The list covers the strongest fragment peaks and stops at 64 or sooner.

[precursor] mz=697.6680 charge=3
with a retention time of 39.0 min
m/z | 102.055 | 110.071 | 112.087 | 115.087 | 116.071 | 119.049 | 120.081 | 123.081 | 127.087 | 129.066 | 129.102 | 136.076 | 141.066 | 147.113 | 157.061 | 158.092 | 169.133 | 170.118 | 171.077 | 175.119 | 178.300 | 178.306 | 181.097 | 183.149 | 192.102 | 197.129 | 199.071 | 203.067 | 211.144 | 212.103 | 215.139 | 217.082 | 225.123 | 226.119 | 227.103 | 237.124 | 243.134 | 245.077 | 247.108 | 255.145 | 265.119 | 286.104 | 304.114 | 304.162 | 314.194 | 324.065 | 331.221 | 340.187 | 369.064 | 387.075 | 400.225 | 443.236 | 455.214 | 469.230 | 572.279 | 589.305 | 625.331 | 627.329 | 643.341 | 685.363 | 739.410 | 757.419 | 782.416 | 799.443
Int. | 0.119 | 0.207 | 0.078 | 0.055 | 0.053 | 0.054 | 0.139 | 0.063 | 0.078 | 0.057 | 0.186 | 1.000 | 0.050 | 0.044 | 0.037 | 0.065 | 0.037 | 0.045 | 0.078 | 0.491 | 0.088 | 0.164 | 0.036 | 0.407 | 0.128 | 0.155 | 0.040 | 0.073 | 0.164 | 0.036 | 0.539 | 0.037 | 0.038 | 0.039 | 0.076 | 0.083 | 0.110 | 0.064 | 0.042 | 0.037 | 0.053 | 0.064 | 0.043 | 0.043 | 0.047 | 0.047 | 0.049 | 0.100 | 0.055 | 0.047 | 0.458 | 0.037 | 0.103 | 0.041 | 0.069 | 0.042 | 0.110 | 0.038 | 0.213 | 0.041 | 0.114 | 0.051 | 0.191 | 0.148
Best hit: ELYTSDEPIEDPIEERR (0.90)
Mass error: +0.8 ppm | Share of listed intensity explained: 67% | Bond coverage: 6 of 16 | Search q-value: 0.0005 | Protein match: Moesin/ezrin/radixin homolog 1 (O3P69_005045, A0AAW0U9Q2) | Organism: Scylla paramamosain | Observed mass: 2089.982 Da | Order not fixed by the main ion series: E1-L2, Y3-E7, P8-D11, P12-I13
Ions assigned: 175.119 is y_1, 331.221 is y_2, 589.305 is y_4, 799.443 is y_6, 400.225 is y_6²⁺, 627.329 is y_10²⁺, 243.134 is b_2, 158.092 is y_1-NH3, 314.194 is y_2-NH3, 443.236 is y_3-NH3, 572.279 is y_4-NH3, 685.363 is y_5-NH3, 782.416 is y_6-NH3, 225.123 is b_2-H2O, 102.055 is a_1, 215.139 is a_2, 183.149 is internal PI-CO, 203.067 is internal SD, 211.144 is internal PI, 217.082 is internal DE-CO, 227.103 is internal EP, 237.124 is internal YT-CO, 245.077 is internal DE, 247.108 is internal YT-H2O, 265.119 is internal YT, 286.104 is internal TSD-H2O, 304.114 is internal TSD, 340.187 is internal EPI, 455.214 is internal DEPI, 469.230 is internal EPIE, 625.331 is internal PIEER, 112.087 is immonium R-NH3, 136.076 is immonium Y

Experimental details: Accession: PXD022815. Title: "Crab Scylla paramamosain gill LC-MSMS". Sample origin: Scylla paramamosain. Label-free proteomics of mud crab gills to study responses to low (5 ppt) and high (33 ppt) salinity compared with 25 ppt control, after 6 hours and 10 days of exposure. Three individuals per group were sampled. The digesting enzyme was trypsin. Acquisition: HCD on Orbitrap Fusion Lumos.